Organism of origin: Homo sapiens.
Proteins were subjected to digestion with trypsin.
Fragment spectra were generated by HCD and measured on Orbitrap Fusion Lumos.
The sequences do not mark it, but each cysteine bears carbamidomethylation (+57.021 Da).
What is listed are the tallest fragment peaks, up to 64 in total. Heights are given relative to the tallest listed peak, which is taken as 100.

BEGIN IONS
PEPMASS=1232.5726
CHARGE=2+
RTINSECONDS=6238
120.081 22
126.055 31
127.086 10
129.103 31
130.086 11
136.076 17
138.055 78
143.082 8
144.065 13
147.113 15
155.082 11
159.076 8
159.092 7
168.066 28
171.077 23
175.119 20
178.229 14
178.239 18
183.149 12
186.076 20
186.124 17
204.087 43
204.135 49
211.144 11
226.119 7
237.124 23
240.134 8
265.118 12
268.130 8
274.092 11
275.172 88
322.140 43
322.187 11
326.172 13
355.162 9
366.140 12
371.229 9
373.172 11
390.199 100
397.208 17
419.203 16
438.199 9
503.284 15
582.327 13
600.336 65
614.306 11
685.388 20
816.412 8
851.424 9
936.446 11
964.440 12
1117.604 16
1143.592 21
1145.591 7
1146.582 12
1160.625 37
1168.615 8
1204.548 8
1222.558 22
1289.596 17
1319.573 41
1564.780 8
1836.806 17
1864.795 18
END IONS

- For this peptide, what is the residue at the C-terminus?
  K = lysine.

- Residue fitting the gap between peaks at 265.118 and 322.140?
  The gap equals 57.022 and corresponds to glycine (G), which has a residue mass of 57.021.

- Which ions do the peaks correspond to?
  147.113 is y1 +K, 204.135 is y2 +G, 275.172 is y3 +A, 390.199 is y4 +N(deam), 503.284 is y5 +L, 600.336 is y6 +P, 816.412 is y8 +SE, 265.118 is b2 +TY, 322.140 is b3 +G, 1204.548 is b10, 1319.573 is b11 +D, 1864.795 is b16, 129.103 is y1-H2O, 130.086 is y1-NH3, 186.124 is y2-H2O, 373.172 is y4-NH3, 237.124 is a2, 1836.806 is a16, 183.149 is int PL-CO, 211.144 is int PL, 326.172 is int PLN(deam), 397.208 is int PLN(deam)A, 419.203 is int DFR, 120.081 is Imm-F, 136.076 is Imm-Y

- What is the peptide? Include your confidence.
  #1 TYGMFSVDFRDEVTSEPLN(deam)AGK, 0.98

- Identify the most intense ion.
  That's y4 at m/z 390.199, in other words the last 4 residues (NAGK), charge 1+.

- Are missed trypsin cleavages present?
  It contains 1, located after R10.

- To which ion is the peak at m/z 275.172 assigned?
  For m/z 275.172, the assignment is y3: the last 3 residues (AGK), charge 1+.